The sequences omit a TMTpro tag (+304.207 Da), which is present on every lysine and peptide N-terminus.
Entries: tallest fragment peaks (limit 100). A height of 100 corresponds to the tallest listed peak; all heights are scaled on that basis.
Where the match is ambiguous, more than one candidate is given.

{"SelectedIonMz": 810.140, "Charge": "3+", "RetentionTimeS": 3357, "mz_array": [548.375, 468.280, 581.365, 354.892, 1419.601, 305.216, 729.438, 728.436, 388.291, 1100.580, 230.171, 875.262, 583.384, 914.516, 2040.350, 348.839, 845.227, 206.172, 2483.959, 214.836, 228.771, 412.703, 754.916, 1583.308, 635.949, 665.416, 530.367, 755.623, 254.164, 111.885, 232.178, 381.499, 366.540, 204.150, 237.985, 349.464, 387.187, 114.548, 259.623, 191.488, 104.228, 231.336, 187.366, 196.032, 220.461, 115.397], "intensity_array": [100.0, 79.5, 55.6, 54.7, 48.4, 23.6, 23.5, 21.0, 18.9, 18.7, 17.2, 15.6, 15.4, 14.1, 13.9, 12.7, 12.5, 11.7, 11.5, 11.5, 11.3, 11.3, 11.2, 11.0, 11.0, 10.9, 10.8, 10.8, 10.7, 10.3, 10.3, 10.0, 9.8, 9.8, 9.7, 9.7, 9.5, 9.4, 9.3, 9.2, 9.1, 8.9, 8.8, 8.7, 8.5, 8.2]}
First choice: YLFWADYGQKPK - 99%
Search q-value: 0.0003
Ions assigned:
ion	m/z
y2	548.375
b1	468.280
b2	581.365
tag ion	305.216
b3	728.436
b6	1100.580
y5 2+	583.384
b4	914.516
y2-H2O	530.367

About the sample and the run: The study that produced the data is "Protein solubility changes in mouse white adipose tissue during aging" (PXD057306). The sample comes from Mus musculus. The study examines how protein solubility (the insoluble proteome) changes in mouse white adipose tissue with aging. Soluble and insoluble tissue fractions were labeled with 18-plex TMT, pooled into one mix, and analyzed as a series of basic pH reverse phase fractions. Sample conditions: run type: fraction series; material: white adipose tissue; fraction: basic pH reverse phase fraction 19. Proteins were subjected to digestion with trypsin. Spectra were recorded on Q Exactive HF using HCD fragmentation.